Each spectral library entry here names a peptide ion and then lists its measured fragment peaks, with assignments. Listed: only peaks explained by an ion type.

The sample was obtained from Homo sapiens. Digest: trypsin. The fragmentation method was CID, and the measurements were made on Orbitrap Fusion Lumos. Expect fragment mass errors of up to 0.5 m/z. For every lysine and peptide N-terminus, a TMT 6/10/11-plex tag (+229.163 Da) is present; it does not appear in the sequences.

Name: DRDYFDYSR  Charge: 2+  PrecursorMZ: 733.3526
345.18 ... 42 <b1>
407.23 ... 29 <y3-H2O>
425.20 ... 417 <y3>
501.25 ... 31 <b2>
561.32 ... 146 <y8 2+>
598.32 ... 41 <b3-H2O>
616.33 ... 129 <b3>
687.36 ... 28 <y5>
724.53 ... 1000 <prec-H2O 2+>
850.31 ... 205 <y6>
851.27 ... 35 <y6 isotope>
965.32 ... 76 <y7>
1023.43 ... 101 <b6-H2O>
1041.48 ... 616 <b6>
1042.46 ... 34 <b6 isotope>
1121.39 ... 40 <y8>
1291.52 ... 29 <b8>
P(correct): 99%

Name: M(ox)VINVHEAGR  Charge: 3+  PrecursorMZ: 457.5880
303.28 ... 330 <y3>
334.71 ... 243 <y6 2+>
432.26 ... 1000 <y4>
433.39 ... 221 <y4 isotope>
451.84 ... 913 <prec-H2O 3+>
470.23 ... 269 <b6 2+>
476.29 ... 348 <b2>
569.38 ... 823 <y5>
570.42 ... 175 <y5 isotope>
703.38 ... 448 <b4>
704.44 ... 97 <b4 isotope>
802.57 ... 494 <b5>
803.55 ... 143 <b5 isotope>
P(correct): 99%

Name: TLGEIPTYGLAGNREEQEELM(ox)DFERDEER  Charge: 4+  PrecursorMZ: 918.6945
304.17 ... 175 <y2>
433.17 ... 179 <y3>
490.83 ... 216 <y7 2+>
630.34 ... 221 <b4>
678.45 ... 144 <y10 2+>
743.43 ... 324 <b5>
966.16 ... 158 <b16 2+>
1080.63 ... 632 <b26 3+>
1123.73 ... 1000 <b27 3+>
1161.51 ... 164 <b9>
1346.92 ... 214 <b22 2+>
P(correct): 99%

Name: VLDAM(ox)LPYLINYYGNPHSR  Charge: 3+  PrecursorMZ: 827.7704
496.26 ... 556 <y4>
557.32 ... 140 <b3>
628.44 ... 111 <b4>
631.41 ... 355 <b9 2+>
667.32 ... 372 <y6>
668.31 ... 115 <y6 isotope>
775.42 ... 260 <b5>
797.53 ... 180 <y13 2+>
812.36 ... 198 <y7-H2O>
853.92 ... 128 <y14 2+>
888.50 ... 1000 <b6>
889.41 ... 328 <b6 isotope>
963.31 ... 133 <y16 2+>
993.51 ... 235 <y8 or b15 2+>
1107.54 ... 551 <y9>
1108.48 ... 252 <y9 isotope>
1110.81 ... 120 <b17 2+>
1148.59 ... 287 <b8>
1149.52 ... 192 <b8 isotope>
1154.34 ... 119 <b18 2+>
1220.54 ... 273 <y10>
1221.51 ... 132 <y10 isotope>
1261.66 ... 317 <b9>
P(correct): 99%

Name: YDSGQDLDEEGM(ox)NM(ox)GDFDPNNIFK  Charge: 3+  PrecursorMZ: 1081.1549
376.21 ... 218 <y1>
481.56 ... 275 <y6 2+>
508.37 ... 119 <b2>
523.35 ... 729 <y2>
524.41 ... 217 <y2 isotope>
636.48 ... 157 <y3>
750.46 ... 135 <y4>
772.05 ... 146 <y11 2+>
780.32 ... 125 <b5>
829.09 ... 295 <y12 2+>
924.13 ... 470 <b14 2+>
931.20 ... 602 <y14 2+>
961.58 ... 1000 <y6>
995.32 ... 127 <y15 2+>
1008.46 ... 447 <b7>
1009.57 ... 309 <b7 isotope>
1060.42 ... 457 <y16 2+>
1123.52 ... 307 <b8>
1124.46 ... 222 <b8 isotope>
1141.08 ... 205 <b18 2+>
1223.59 ... 172 <y8>
1224.62 ... 264 <a9>
1252.56 ... 273 <b9>
1351.51 ... 618 <b22-H2O 2+ or b22-NH3 2+>
1381.56 ... 486 <b10>
1382.60 ... 444 <b10 isotope>
1395.71 ... 138 <y10>
1396.62 ... 141 <y10 isotope>
1585.57 ... 131 <b12>
P(correct): 99%